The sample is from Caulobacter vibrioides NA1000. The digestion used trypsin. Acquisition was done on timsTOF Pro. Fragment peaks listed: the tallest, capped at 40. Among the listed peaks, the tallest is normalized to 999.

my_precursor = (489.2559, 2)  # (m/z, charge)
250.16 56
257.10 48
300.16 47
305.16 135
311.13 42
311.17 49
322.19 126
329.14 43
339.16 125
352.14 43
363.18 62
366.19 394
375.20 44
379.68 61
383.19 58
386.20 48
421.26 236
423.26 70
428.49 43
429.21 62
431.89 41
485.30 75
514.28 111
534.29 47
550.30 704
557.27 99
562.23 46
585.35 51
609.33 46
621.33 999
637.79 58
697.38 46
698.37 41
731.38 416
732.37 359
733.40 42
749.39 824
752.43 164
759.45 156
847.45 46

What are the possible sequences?
1. EVQAEVFR (firm)

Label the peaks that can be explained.
ion	m/z
y5	621.33
y6	749.39
y4	550.30
y6-H2O	731.38
y6-H2O(2+)	366.19
y6-NH3	732.37
y3	421.26
y2-NH3	305.16
y2	322.19
b3-H2O	339.16
y5(2+)	311.17
int(AEV)	300.16
y6(2+)	375.20
int(QAE)	329.14

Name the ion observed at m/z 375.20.
The m/z 375.20 peak is y6(2+), meaning the last 6 residues (QAEVFR), charge 2+.

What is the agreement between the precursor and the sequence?
The calculated m/z is 489.2562, so the error is -0.6 ppm.

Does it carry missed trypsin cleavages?
No site was missed.

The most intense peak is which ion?
The identity of the m/z 621.33 peak is y5: the last 5 residues (AEVFR), charge 1+.